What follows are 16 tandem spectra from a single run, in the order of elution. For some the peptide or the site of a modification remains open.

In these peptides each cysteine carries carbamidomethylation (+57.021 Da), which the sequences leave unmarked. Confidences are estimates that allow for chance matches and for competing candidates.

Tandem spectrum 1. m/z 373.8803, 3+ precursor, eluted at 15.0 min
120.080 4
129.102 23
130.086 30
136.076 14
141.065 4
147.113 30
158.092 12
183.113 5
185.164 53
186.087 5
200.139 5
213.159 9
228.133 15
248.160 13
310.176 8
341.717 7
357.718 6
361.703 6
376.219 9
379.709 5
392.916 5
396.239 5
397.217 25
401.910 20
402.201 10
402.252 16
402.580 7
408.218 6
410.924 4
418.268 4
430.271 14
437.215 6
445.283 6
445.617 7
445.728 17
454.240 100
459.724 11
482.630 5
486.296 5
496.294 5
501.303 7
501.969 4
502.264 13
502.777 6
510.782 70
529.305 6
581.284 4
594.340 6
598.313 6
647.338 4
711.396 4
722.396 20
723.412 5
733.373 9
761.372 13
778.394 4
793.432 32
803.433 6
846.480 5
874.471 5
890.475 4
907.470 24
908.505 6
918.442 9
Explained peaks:
m/z 129.102: y1-H2O
m/z 130.086: y1-NH3
m/z 136.076: Imm-Y
m/z 147.113: y1
m/z 158.092: internal NA-CO
m/z 185.164: a2
m/z 186.087: internal NA
m/z 200.139: internal LN-CO
m/z 213.159: b2
m/z 228.133: internal LN
m/z 310.176: y2
m/z 361.703: y6^2
m/z 397.217: y7^2
m/z 445.728: y8-NH3^2
m/z 454.240: y8^2
m/z 502.264: y9-NH3^2
m/z 510.782: y9^2
m/z 594.340: y5
m/z 722.396: y6
m/z 793.432: y7
m/z 907.470: y8
Putative peptide: VLNAQRAGYK, 0.99
Modifications: none; Theoretical neutral mass: 1118.6196 Da

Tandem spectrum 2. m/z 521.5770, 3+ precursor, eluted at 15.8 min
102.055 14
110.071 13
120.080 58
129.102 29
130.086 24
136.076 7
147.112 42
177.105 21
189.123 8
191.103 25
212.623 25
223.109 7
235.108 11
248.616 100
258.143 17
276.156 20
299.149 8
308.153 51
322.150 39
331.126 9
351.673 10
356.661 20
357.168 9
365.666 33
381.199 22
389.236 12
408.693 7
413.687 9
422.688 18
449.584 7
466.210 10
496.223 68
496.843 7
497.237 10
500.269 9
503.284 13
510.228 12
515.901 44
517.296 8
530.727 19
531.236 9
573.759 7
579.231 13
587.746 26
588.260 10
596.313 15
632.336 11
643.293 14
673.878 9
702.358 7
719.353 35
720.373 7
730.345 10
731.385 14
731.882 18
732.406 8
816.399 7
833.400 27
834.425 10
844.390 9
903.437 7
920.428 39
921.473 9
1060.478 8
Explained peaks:
m/z 102.055: Imm-E
m/z 110.071: Imm-H
m/z 120.080: Imm-F
m/z 129.102: y1-H2O
m/z 130.086: y1-NH3
m/z 147.112: y1
m/z 191.103: b3^2
m/z 235.108: internal FS
m/z 248.616: b4^2
m/z 258.143: y2-H2O
m/z 276.156: y2
m/z 308.153: y5-NH3^2
m/z 322.150: b5^2
m/z 331.126: internal NSE
m/z 351.673: y6-NH3^2
m/z 356.661: b6-H2O^2
m/z 365.666: b6^2
m/z 381.199: b3
m/z 389.236: y3
m/z 408.693: y7-NH3^2
m/z 413.687: b7-H2O^2
m/z 422.688: b7^2
m/z 466.210: b8^2
m/z 496.223: b4
m/z 503.284: y4
m/z 515.901: p-NH3^3
m/z 530.727: b9^2
m/z 579.231: b10-NH3^2
m/z 587.746: b10^2
m/z 643.293: b5
m/z 719.353: y6
m/z 833.400: y7
m/z 920.428: y8
Putative peptide: RSHDFSNSENLEK, 0.99
Modifications: none; Theoretical neutral mass: 1561.7121 Da

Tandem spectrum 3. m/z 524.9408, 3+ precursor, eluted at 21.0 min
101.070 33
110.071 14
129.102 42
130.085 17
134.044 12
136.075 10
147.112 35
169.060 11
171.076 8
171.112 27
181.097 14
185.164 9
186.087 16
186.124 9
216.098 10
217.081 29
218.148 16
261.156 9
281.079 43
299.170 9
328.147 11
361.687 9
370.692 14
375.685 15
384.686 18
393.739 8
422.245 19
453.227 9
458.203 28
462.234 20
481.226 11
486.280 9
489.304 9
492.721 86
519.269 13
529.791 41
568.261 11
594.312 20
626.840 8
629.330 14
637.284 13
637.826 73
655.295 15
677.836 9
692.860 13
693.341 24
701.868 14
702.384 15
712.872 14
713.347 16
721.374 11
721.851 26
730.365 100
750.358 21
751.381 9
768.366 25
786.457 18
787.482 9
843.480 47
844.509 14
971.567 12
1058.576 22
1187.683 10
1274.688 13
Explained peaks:
m/z 101.070: Imm-Q
m/z 129.102: y1-H2O
m/z 130.085: y1-NH3
m/z 147.112: y1
m/z 171.112: b2
m/z 186.087: internal GQ
m/z 216.098: internal QS
m/z 217.081: internal SE
m/z 218.148: y2
m/z 299.170: b3
m/z 393.739: y7^2
m/z 422.245: y8^2
m/z 486.280: y9^2
m/z 519.269: p-NH3^3
m/z 529.791: y10^2
m/z 594.312: y11^2
m/z 637.826: y12^2
m/z 692.860: y13-H2O^2
m/z 693.341: y13-NH3^2
m/z 721.851: y14-NH3^2
m/z 730.365: y14^2
m/z 786.457: y7
m/z 843.480: y8
m/z 1058.576: y10
Putative peptide: LGQSESQGPPRAFAK, 0.99
Modifications: none; Theoretical neutral mass: 1571.8056 Da

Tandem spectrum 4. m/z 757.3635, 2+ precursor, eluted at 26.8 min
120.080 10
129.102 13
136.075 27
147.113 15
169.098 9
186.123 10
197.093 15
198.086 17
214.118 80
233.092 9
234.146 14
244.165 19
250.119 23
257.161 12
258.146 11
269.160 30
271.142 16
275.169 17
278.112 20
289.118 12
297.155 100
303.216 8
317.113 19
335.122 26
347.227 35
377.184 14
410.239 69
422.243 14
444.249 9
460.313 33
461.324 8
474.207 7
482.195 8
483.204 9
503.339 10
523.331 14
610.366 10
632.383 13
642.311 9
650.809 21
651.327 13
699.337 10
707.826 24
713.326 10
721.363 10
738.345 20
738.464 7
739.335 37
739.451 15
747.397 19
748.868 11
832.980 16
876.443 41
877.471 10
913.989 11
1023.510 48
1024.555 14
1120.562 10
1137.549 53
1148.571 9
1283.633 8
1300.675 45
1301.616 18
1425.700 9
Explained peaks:
m/z 120.080: Imm-F
m/z 129.102: y1-H2O
m/z 136.075: Imm-Y
m/z 147.113: y1
m/z 186.123: a2
m/z 197.093: b2-NH3
m/z 214.118: b2
m/z 303.216: y2
m/z 377.184: b3
m/z 474.207: b4-NH3
m/z 503.339: y4
m/z 632.383: y5
m/z 642.311: y10-NH3^2
m/z 650.809: y10^2
m/z 707.826: y11^2
m/z 747.397: y6
m/z 748.868: p-NH3^2
m/z 876.443: y7
m/z 1023.510: y8
m/z 1137.549: y9
Putative peptide: VNYNFEDETVRK, 0.99
Modifications: none; Theoretical neutral mass: 1512.7209 Da

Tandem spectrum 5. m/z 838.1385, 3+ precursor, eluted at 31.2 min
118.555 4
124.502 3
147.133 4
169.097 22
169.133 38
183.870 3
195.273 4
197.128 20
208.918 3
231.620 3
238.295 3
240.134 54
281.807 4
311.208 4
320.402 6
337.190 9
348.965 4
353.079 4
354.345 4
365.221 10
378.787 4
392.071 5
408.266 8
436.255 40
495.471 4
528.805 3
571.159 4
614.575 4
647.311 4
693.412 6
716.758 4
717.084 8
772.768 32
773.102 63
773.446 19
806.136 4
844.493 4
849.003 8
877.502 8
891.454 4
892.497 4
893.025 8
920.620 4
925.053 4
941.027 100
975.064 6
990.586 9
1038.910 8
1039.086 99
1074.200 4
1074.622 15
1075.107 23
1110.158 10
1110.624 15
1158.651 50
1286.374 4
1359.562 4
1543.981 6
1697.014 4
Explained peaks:
m/z 169.097: internal PA
m/z 169.133: a2
m/z 197.128: b2
m/z 240.134: internal PAA
m/z 337.190: internal PAAP
m/z 365.221: b4
m/z 436.255: b5
m/z 693.412: internal PVPSRR
m/z 772.768: y24^3
m/z 773.102: y24^3+i
m/z 892.497: y18^2
m/z 941.027: y19^2
m/z 1039.086: y21^2
m/z 1158.651: y24^2
Putative peptide: PVPAAPVPSPVAPAPVPSRRNPPGGK, 0.60

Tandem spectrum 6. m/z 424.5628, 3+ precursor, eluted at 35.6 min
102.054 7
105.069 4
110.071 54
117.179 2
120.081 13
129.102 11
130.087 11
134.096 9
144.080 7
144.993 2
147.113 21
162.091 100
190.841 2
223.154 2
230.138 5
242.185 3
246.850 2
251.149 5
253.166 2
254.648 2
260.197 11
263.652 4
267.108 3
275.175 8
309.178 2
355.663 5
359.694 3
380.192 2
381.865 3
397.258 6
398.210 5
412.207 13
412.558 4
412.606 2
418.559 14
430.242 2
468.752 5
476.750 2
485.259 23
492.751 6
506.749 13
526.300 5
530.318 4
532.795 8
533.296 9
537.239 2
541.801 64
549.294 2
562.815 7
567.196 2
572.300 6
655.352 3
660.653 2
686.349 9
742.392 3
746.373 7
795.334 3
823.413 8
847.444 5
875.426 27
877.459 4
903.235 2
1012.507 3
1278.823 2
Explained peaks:
m/z 102.054: Imm-E
m/z 110.071: Imm-H
m/z 120.081: Imm-F
m/z 129.102: y1-H2O
m/z 130.087: y1-NH3
m/z 147.113: y1
m/z 162.091: a1
m/z 223.154: internal HL-CO
m/z 230.138: b3^2
m/z 242.185: y2-H2O
m/z 251.149: internal HL
m/z 254.648: y4-H2O^2
m/z 260.197: y2
m/z 263.652: y4^2
m/z 267.108: internal EH
m/z 275.175: a2
m/z 309.178: b5^2
m/z 380.192: internal EHL
m/z 397.258: y3
m/z 398.210: y7-H2O^2
m/z 418.559: p-H2O^3
m/z 476.750: y8-NH3^2
m/z 485.259: y8^2
m/z 506.749: b8^2
m/z 526.300: y4
m/z 530.318: b4
m/z 532.795: y9-H2O^2
m/z 533.296: y9-NH3^2
m/z 541.801: y9^2
m/z 655.352: y5
m/z 746.373: b6
m/z 875.426: b7
Putative peptide: [+42.0106]-FLRASEEHLK, 0.99
Modifications: acetylation on the N-terminus; Theoretical neutral mass: 1270.6670 Da

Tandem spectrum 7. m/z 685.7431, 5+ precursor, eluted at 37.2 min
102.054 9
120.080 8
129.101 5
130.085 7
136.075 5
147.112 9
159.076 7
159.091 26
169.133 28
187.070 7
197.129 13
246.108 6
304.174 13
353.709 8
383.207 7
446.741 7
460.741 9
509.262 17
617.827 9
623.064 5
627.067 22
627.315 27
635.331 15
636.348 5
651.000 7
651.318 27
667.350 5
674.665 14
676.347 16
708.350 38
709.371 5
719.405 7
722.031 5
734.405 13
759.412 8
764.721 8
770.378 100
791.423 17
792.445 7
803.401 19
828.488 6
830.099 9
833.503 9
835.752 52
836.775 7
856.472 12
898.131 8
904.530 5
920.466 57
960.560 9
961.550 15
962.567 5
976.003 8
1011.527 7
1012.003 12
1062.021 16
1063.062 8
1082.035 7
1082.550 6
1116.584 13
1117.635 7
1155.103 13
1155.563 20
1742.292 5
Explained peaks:
m/z 102.054: Imm-E
m/z 120.080: Imm-F
m/z 129.101: y1-H2O
m/z 130.085: y1-NH3
m/z 136.075: Imm-Y
m/z 147.112: y1
m/z 159.076: internal GE-CO
m/z 159.091: Imm-W
m/z 169.133: internal PV-CO
m/z 187.070: internal GE
m/z 197.129: internal PV
m/z 383.207: internal PVW
m/z 460.741: b8^2
m/z 509.262: b9^2
m/z 617.827: y10^2
m/z 635.331: b5
m/z 651.000: y16^3
m/z 674.665: y17^3
m/z 708.350: y18^3
m/z 734.405: b6
m/z 770.378: y19^3
m/z 791.423: b7
m/z 803.401: y20^3
m/z 835.752: y21^3
m/z 856.472: b8-CH4SO
m/z 920.466: b8
m/z 1062.021: y18^2
m/z 1116.584: b10
m/z 1155.563: b20-H2O^2
Putative peptide: AM[+15.9949]RLFVGEPVWTAYNRPADHFEARGQYVK, 0.90
Modifications: oxidation on M2; Theoretical neutral mass: 3423.6935 Da

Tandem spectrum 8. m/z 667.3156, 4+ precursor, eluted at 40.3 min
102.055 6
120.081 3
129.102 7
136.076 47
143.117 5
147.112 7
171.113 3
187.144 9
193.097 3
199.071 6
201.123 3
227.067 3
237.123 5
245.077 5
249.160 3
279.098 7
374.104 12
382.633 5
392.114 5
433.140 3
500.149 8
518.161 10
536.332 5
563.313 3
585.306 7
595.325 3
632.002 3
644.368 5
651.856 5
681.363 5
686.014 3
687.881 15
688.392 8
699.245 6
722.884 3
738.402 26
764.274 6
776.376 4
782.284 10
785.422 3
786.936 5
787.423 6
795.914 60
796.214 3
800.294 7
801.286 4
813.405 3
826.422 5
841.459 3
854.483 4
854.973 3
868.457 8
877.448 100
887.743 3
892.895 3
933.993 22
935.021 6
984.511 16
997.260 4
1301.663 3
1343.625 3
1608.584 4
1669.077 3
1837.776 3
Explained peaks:
m/z 102.055: a1
m/z 129.102: y1-H2O
m/z 136.076: Imm-Y
m/z 147.112: y1
m/z 201.123: y2-NH3
m/z 227.067: b2-H2O
m/z 245.077: b2
m/z 279.098: internal YD
m/z 374.104: b3-H2O
m/z 392.114: b3
m/z 518.161: b5-H2O
m/z 536.332: y8^2
m/z 585.306: y14^3
m/z 644.368: y10^2
m/z 687.881: y11^2
m/z 738.402: y12^2
m/z 785.422: y6-NH3
m/z 795.914: y13^2
m/z 868.457: y14-H2O^2
m/z 877.448: y14^2
m/z 933.993: y15^2
m/z 984.511: y16^2
Putative peptide: EDM[+15.9949]SGYTIYDTSTDRLLWREAK, 0.99
Modifications: oxidation on M3; Theoretical neutral mass: 2665.2330 Da

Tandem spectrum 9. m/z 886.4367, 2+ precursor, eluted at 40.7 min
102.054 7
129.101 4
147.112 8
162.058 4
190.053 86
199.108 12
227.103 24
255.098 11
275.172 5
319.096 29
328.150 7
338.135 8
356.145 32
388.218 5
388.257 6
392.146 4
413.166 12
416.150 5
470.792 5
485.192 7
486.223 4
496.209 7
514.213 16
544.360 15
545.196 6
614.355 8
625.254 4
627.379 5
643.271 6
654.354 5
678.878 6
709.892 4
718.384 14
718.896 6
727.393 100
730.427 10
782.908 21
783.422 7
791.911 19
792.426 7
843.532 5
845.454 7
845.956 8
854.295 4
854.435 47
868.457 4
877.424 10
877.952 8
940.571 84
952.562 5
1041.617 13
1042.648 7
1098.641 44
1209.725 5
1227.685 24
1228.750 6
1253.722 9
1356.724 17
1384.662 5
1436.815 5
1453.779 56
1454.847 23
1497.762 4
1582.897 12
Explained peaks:
m/z 102.054: Imm-E
m/z 129.101: y1-H2O
m/z 147.112: y1
m/z 162.058: a1
m/z 190.053: b1
m/z 199.108: internal TP
m/z 227.103: internal EP
m/z 255.098: b2-CH4SO
m/z 275.172: y2
m/z 319.096: b2
m/z 338.135: internal EPE-H2O
m/z 356.145: internal EPE
m/z 388.257: y3
m/z 413.166: internal PEEG
m/z 416.150: b3
m/z 470.792: y7^2
m/z 485.192: internal EPEE
m/z 514.213: internal PEEGT
m/z 544.360: y4
m/z 545.196: b4
m/z 614.355: y10^2
m/z 678.878: y11^2
m/z 718.384: y12-H2O^2
m/z 727.393: y12^2
m/z 730.427: y5
m/z 782.908: y13-H2O^2
m/z 791.911: y13^2
m/z 843.532: y6
m/z 854.435: p-CH4SO^2
m/z 877.424: p-H2O^2
m/z 940.571: y7
m/z 1041.617: y8
m/z 1098.641: y9
m/z 1227.685: y10
m/z 1356.724: y11
m/z 1453.779: y12
Putative peptide: [+42.0106]-M[+15.9949]EPEEGTPLWRLQK, 0.99
Modifications: acetylation on the N-terminus and oxidation on M1; Theoretical neutral mass: 1770.8611 Da

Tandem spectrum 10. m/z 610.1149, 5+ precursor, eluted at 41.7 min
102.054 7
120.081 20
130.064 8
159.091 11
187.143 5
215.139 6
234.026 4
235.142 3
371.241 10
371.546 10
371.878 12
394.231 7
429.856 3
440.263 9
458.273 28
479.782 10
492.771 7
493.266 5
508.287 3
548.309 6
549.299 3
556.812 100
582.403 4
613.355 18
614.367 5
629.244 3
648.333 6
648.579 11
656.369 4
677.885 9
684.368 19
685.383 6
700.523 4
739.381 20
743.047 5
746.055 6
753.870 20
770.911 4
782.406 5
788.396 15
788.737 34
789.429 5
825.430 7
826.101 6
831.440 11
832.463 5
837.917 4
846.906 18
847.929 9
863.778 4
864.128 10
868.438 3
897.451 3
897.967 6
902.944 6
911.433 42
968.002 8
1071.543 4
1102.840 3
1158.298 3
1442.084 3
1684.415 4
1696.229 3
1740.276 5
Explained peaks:
m/z 102.054: Imm-E
m/z 120.081: Imm-F
m/z 159.091: Imm-W
m/z 187.143: internal TL-CO
m/z 215.139: internal TL
m/z 371.241: b3
m/z 371.546: y9^3
m/z 371.878: y9^3+i
m/z 394.231: y6^2
m/z 440.263: b4-H2O
m/z 458.273: b4
m/z 508.287: y8^2
m/z 556.812: y9^2
m/z 613.355: y10^2
m/z 656.369: a6
m/z 684.368: b6
m/z 739.381: y17^3
m/z 753.870: b12^2
m/z 770.911: y12^2
m/z 788.396: y18^3
m/z 788.737: y18^3+i
m/z 831.440: b7
m/z 846.906: b13^2
m/z 911.433: b14^2
Putative peptide: RTLSPEFNERFEWELPLDEAQRRK, 0.90
Modifications: none; Theoretical neutral mass: 3045.5421 Da

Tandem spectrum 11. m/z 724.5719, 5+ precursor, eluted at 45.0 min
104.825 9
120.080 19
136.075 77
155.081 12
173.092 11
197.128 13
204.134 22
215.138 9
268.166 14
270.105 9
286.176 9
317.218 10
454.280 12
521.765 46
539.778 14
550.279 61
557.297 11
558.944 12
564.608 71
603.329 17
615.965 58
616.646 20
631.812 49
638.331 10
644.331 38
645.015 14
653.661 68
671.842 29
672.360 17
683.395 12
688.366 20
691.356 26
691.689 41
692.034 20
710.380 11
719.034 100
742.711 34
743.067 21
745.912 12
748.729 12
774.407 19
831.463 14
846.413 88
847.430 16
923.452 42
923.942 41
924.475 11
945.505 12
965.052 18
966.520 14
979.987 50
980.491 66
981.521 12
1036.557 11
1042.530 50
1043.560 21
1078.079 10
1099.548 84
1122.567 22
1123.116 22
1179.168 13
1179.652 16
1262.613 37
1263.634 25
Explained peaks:
m/z 120.080: Imm-F
m/z 136.075: Imm-Y
m/z 155.081: internal PG
m/z 173.092: internal TA
m/z 197.128: internal LT-H2O
m/z 204.134: y2
m/z 215.138: internal LT
m/z 268.166: internal PGL
m/z 286.176: internal LTA
m/z 317.218: y3
m/z 454.280: y4
m/z 521.765: y9^2
m/z 550.279: y10^2
m/z 564.608: b14^3
m/z 615.965: b16^3
m/z 631.812: y11^2
m/z 653.661: b17^3
m/z 671.842: b11^2
m/z 683.395: y6
m/z 691.356: b18^3
m/z 691.689: b18^3+i
m/z 748.729: b20^3
m/z 774.407: y14^2
m/z 846.413: b14^2
m/z 923.452: b16^2
m/z 979.987: b17^2
m/z 980.491: b17^2+i
m/z 1042.530: y9
m/z 1099.548: y10
m/z 1122.567: b20^2
m/z 1262.613: y11
Putative peptide: SHGRIRHVFDHFSDPGLLTALYGPDFTQHLGK, 0.90
Modifications: none; Theoretical neutral mass: 3617.8280 Da

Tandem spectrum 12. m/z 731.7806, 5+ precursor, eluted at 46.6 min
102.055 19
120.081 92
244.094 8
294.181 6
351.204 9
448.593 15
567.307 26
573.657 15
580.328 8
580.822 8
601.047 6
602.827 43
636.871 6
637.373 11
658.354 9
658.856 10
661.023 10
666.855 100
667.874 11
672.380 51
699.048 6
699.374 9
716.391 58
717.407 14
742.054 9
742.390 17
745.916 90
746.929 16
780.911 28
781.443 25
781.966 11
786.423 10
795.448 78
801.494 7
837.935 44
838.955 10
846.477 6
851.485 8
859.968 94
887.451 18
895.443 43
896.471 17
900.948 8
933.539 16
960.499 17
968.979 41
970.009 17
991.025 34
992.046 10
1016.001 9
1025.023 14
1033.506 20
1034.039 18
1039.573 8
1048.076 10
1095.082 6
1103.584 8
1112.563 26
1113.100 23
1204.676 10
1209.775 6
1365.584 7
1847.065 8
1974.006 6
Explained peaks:
m/z 102.055: a1
m/z 120.081: Imm-F
m/z 244.094: internal NE
m/z 294.181: y2
m/z 351.204: y3
m/z 448.593: b12^3
m/z 567.307: y11^2
m/z 573.657: b15^3
m/z 580.328: b10^2
m/z 602.827: y12^2
m/z 636.871: b11^2
m/z 658.354: y13-NH3^2
m/z 658.856: y13-NH3^2+i
m/z 661.023: b17^3
m/z 666.855: y13^2
m/z 672.380: b12^2
m/z 716.391: y14^2
m/z 742.054: b19^3
m/z 742.390: b19^3+i
m/z 745.916: b13^2
m/z 780.911: y15^2
m/z 795.448: b14^2
m/z 837.935: y16^2
m/z 859.968: b15^2
m/z 895.443: y17^2
m/z 968.979: y18^2
m/z 991.025: b17^2
m/z 1033.506: y19^2
m/z 1112.563: b19^2
Putative peptide: EVRLVPGRHDIAFVEFDNEVQAGAARDALQGFK, 0.90
Modifications: none; Theoretical neutral mass: 3653.8703 Da

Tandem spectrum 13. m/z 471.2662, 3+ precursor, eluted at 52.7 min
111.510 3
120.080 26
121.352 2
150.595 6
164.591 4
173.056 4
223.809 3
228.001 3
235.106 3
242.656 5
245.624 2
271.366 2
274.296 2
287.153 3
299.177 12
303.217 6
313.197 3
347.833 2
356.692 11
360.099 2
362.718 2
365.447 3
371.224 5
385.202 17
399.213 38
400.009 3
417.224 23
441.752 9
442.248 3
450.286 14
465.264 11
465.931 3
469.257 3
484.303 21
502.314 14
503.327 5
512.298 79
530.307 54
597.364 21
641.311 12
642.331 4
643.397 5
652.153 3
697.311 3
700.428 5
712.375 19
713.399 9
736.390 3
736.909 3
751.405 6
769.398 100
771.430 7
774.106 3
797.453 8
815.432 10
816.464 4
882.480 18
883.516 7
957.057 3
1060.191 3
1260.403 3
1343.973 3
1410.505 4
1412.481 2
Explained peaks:
m/z 120.080: Imm-F
m/z 164.591: b2-H2O^2
m/z 173.056: internal GD
m/z 299.177: y4^2
m/z 303.217: y2
m/z 313.197: b5-H2O^2
m/z 356.692: y5^2
m/z 385.202: y6^2
m/z 399.213: b3-H2O
m/z 417.224: b3
m/z 450.286: y3
m/z 465.264: p-H2O^3
m/z 502.314: a4
m/z 512.298: b4-H2O
m/z 530.307: b4
m/z 643.397: b5
m/z 712.375: y5
m/z 769.398: y6
m/z 815.432: b7
m/z 882.480: y7
Putative peptide: [+42.0106]-RFALLGDFFRK, 0.99
Modifications: acetylation on the N-terminus; Theoretical neutral mass: 1410.7772 Da

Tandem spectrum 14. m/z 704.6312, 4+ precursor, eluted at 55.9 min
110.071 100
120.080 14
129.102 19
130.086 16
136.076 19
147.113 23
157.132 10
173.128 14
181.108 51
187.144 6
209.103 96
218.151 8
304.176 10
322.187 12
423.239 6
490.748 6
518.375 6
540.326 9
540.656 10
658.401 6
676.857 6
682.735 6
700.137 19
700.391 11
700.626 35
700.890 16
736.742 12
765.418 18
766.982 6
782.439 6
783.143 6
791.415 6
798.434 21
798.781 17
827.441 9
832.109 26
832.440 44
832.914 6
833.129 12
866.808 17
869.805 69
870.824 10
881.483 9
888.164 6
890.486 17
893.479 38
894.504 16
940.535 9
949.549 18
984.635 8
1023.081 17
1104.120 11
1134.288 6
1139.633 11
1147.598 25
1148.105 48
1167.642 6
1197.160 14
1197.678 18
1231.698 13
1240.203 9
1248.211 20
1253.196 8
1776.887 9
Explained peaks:
m/z 110.071: Imm-H
m/z 120.080: Imm-F
m/z 129.102: y1-H2O
m/z 130.086: y1-NH3
m/z 136.076: Imm-Y
m/z 147.113: y1
m/z 181.108: a2
m/z 209.103: b2
m/z 218.151: y2
m/z 304.176: b3-H2O
m/z 322.187: b3
m/z 423.239: b4
m/z 540.326: y15^3
m/z 540.656: y15^3+i
m/z 700.137: p-H2O^4
m/z 700.391: p-H2O^4+i
m/z 798.434: y21^3
m/z 832.109: y22^3
m/z 832.440: y22^3+i
m/z 869.805: y23^3
m/z 893.479: y24^3
m/z 1147.598: y20^2
m/z 1148.105: y20^2+i
Putative peptide: HALTVSYFYDATRNVYRIISIGGAK, 0.90
Modifications: none; Theoretical neutral mass: 2814.4817 Da

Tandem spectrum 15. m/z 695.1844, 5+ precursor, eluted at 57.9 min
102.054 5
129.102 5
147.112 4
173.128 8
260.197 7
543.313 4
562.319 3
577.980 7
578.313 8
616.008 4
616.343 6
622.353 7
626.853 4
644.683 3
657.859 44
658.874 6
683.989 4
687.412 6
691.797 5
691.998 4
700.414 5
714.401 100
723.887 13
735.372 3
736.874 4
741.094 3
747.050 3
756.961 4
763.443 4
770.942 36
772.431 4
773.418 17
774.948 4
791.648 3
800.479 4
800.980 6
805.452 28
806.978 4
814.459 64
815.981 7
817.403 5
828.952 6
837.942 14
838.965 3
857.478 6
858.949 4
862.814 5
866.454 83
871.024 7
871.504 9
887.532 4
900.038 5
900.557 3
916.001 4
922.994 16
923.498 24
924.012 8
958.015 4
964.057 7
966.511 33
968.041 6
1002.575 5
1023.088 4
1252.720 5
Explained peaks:
m/z 102.054: Imm-E
m/z 129.102: y1-H2O
m/z 147.112: y1
m/z 260.197: y2
m/z 543.313: b15^3
m/z 577.980: y16^3
m/z 578.313: y16^3+i
m/z 626.853: y11^2
m/z 644.683: y18^3
m/z 657.859: b12^2
m/z 687.412: y6
m/z 714.401: b13^2
m/z 723.887: y13^2
m/z 770.942: b14^2
m/z 773.418: y14^2
m/z 805.452: b15-H2O^2
m/z 814.459: b15^2
m/z 828.952: y15-H2O^2
m/z 837.942: y15^2
m/z 866.454: y16^2
m/z 887.532: y8
m/z 922.994: y17^2
m/z 923.498: y17^2+i
m/z 958.015: y18-NH3^2
m/z 966.511: y18^2
Putative peptide: NSRSTDSIRLLALLSLGEVGHHIDLSGQLELK, 0.90
Modifications: none; Theoretical neutral mass: 3470.8845 Da

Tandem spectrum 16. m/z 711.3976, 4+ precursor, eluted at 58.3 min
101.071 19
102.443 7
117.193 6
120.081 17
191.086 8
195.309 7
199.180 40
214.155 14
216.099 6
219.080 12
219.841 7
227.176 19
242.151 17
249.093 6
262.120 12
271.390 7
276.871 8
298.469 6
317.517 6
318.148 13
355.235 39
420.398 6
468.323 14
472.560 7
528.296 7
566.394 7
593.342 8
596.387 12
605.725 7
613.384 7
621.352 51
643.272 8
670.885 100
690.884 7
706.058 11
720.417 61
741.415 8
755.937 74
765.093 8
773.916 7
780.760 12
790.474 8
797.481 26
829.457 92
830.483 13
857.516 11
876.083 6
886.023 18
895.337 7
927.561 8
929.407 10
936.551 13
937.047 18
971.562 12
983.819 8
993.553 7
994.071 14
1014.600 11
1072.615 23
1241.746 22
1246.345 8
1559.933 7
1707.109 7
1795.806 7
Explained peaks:
m/z 101.071: Imm-Q
m/z 120.081: Imm-F
m/z 191.086: internal M[+15.9949]A-CO
m/z 199.180: a2
m/z 214.155: internal LQ-CO
m/z 216.099: internal NT
m/z 219.080: internal M[+15.9949]A
m/z 227.176: b2
m/z 242.151: internal LQ
m/z 262.120: internal NF
m/z 318.148: internal M[+15.9949]AV
m/z 355.235: b3
m/z 468.323: b4
m/z 596.387: b5
m/z 621.352: y12^2
m/z 670.885: y13^2
m/z 720.417: y14^2
m/z 755.937: y15^2
m/z 790.474: y7
m/z 829.457: y16^2
m/z 993.553: y19^2
Putative peptide: LLQLQNFNTLM[+15.9949]AVVGGLSHSSISRLK, 0.80; LLQLKNFNTLM[+15.9949]AVVGGLSHSSISRLK, 0.05
More than one sequence is compatible with the scan.

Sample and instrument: The sample under study is from Homo sapiens. Peptides were generated by digestion with trypsin. Ion dissociation was performed by HCD.